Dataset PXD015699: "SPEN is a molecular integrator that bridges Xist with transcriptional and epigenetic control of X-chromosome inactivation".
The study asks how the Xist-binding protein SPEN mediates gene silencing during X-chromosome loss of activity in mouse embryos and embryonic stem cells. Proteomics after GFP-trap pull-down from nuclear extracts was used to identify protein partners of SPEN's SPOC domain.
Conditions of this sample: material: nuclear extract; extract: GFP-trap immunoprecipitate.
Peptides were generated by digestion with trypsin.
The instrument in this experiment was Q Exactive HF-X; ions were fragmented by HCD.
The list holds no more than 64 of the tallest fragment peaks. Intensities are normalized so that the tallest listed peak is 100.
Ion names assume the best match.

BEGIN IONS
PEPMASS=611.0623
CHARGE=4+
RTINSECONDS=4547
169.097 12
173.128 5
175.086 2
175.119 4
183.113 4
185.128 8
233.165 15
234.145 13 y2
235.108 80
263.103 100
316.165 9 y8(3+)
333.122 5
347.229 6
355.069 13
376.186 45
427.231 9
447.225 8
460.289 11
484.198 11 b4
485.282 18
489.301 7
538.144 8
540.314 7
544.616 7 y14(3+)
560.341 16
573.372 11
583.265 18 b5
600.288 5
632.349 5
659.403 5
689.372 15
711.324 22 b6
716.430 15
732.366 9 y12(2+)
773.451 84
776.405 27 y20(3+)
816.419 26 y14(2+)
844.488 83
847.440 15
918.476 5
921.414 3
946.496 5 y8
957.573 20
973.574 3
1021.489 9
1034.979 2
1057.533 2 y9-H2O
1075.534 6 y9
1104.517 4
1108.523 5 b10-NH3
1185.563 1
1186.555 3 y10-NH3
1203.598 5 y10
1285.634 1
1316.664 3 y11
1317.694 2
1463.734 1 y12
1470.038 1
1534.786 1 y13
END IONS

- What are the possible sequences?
  NHTMVQVPAFLQELVDRDNSK
Match confidence: 99%
Probable co-eluting peptide: DFLAGGVAAAISK [z=2] - b2 263.103, y3 347.229, b3 376.186, b4 447.225, y5 489.301, y6 560.341, y7 659.403, y8 716.430, y9 773.451, y10 844.488, y11 957.573